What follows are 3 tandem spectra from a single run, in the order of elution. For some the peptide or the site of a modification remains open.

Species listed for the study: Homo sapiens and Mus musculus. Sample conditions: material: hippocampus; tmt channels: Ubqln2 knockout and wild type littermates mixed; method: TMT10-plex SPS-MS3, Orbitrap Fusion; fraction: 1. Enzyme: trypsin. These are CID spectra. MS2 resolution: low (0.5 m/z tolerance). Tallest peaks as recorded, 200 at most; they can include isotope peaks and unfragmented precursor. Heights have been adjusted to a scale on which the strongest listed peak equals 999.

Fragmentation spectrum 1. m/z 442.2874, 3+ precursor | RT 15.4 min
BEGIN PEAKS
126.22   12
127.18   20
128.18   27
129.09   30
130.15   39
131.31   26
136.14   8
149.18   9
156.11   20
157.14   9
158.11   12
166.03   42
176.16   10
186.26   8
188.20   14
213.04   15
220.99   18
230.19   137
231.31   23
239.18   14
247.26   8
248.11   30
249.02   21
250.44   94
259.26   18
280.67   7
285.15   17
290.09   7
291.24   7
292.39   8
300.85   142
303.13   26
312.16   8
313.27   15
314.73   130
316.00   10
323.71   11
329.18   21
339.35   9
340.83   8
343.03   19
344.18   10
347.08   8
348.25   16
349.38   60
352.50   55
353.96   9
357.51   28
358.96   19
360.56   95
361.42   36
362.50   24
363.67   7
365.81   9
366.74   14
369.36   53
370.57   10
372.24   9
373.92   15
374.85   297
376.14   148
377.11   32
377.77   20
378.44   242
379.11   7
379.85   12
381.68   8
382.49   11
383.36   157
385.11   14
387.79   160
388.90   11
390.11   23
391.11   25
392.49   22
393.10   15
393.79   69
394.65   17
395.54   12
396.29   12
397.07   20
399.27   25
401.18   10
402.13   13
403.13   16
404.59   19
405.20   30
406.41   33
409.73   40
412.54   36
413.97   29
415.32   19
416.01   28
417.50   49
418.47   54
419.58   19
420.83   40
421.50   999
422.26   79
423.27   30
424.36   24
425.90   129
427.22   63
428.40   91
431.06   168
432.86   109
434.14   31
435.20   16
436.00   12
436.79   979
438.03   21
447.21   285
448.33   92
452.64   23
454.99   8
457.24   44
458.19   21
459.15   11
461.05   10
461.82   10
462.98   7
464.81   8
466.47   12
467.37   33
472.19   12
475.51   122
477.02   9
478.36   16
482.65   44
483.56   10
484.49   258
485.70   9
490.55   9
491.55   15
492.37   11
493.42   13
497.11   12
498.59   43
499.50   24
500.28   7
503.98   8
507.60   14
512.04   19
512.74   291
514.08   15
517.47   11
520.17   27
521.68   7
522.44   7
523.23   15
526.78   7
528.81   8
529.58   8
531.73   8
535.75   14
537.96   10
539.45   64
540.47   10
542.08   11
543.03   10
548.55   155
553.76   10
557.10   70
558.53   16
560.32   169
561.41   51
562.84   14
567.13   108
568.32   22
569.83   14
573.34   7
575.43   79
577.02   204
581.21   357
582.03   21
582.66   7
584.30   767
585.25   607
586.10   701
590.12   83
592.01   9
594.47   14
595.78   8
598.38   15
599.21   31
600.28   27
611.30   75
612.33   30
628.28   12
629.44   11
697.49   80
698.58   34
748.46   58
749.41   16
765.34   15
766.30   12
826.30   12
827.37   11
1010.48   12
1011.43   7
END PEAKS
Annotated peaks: 376.14 y1+, 447.21 y2+, 560.32 y3+, 697.49 y4+, 314.73 b3++, 383.36 b4++, 475.51 b6++, 611.30 b3-NH3+, 377.11 y1+ isotope, 448.33 y2+ isotope, 561.41 y3+ isotope, 612.33 b3-NH3+ isotope, 698.58 y4+ isotope
ID: (tmt)-LREHLAK(tmt) (0.90); else (tmt)-LREHIAK(tmt) (0.05)
Calculated monoisotopic mass: 1323.8392 Da; Stretches of unproven order: L1-E3

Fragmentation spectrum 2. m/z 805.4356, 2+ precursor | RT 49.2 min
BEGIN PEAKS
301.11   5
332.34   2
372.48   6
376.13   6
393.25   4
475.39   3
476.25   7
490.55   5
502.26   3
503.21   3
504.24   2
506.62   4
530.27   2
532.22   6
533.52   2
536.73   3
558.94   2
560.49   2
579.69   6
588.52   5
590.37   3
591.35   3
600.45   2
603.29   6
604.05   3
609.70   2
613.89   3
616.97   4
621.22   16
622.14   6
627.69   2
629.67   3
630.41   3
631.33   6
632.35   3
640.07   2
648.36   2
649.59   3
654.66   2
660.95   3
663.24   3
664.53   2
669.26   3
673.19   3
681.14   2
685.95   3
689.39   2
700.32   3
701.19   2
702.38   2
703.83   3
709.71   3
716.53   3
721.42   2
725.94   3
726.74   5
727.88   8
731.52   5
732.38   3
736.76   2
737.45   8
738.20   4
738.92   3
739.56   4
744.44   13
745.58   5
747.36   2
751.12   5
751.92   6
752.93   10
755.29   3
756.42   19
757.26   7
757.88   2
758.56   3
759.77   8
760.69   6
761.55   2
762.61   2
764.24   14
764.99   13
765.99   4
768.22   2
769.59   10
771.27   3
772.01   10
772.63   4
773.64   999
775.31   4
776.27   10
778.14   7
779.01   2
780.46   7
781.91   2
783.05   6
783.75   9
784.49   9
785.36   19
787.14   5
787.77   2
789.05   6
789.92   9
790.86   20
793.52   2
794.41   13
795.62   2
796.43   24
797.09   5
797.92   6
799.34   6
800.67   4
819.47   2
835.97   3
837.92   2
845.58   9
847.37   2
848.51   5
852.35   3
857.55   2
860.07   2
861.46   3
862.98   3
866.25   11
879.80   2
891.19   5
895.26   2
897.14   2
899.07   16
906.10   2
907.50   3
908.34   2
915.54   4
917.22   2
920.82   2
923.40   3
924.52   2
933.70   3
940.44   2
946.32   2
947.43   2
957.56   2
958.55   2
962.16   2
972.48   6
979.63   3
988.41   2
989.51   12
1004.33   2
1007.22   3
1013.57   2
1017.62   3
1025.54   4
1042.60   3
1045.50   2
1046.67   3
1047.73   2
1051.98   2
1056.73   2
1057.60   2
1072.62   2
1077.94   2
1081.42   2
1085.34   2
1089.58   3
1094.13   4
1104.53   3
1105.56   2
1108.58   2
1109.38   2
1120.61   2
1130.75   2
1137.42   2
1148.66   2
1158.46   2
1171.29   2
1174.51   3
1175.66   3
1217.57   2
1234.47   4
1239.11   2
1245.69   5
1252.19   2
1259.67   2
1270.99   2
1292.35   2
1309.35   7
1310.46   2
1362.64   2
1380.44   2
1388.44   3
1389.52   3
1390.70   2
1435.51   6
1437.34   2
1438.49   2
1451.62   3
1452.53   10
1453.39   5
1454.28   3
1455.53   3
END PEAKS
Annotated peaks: 796.43 parent-H2O++
ID: (tmt)-AAC(cam)VLTTQTLM(ox)R (0.60)

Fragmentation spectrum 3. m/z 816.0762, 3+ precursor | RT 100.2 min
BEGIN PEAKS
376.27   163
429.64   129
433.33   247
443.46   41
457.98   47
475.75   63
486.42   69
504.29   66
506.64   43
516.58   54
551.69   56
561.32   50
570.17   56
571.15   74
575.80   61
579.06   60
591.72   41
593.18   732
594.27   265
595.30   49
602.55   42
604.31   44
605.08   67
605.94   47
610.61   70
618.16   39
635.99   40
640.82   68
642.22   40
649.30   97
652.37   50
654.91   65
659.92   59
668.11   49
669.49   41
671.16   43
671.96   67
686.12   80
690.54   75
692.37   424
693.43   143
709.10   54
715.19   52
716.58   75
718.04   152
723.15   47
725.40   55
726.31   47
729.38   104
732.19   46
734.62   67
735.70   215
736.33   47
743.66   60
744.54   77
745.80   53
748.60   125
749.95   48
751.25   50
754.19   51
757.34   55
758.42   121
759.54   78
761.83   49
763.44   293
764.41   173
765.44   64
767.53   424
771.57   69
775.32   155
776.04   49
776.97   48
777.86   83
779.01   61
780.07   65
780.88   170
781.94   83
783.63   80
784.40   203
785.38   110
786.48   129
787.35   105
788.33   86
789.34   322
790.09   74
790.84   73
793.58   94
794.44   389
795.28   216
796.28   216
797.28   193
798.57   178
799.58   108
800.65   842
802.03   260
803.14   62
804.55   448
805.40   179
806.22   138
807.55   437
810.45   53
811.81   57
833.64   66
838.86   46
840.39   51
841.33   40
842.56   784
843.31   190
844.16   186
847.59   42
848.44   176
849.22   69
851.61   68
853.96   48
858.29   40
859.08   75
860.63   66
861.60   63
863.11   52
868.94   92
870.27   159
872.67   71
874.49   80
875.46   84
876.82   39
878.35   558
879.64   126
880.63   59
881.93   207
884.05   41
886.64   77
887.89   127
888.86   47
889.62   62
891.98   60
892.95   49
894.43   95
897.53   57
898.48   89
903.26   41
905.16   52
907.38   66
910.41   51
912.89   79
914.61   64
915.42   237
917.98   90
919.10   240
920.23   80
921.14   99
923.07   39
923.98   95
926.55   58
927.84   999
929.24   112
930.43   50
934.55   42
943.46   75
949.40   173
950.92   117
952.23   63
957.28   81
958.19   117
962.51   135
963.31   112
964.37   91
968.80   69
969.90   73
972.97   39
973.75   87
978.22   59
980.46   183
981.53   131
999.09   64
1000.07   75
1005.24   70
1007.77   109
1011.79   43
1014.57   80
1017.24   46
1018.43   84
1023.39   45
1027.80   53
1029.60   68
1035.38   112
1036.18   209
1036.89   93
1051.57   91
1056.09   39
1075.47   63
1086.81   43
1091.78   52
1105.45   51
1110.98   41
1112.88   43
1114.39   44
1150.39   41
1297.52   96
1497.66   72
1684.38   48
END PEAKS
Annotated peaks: 376.27 y1+, 433.33 y2+, 593.18 y3+, 692.37 y4+, 763.44 y5+, 949.40 y6+, 575.80 y8++, 783.63 y12++, 980.46 b6+, 649.30 b9++, 1497.66 b11+, 842.56 b12++, 878.35 b13++, 927.84 b14++, 1007.77 b15++, 1036.18 b16++, 962.51 b6-H2O+, 868.94 b13-H2O++, 594.27 y3+ isotope, 693.43 y4+ isotope, 981.53 b6+ isotope
ID: (tmt)-LM(ox)YEVVDNSSNWAVC(cam)GK(tmt) (0.90)
Calculated monoisotopic mass: 2445.2074 Da; Stretches of unproven order: L1-V5, D7-S9, S10-N11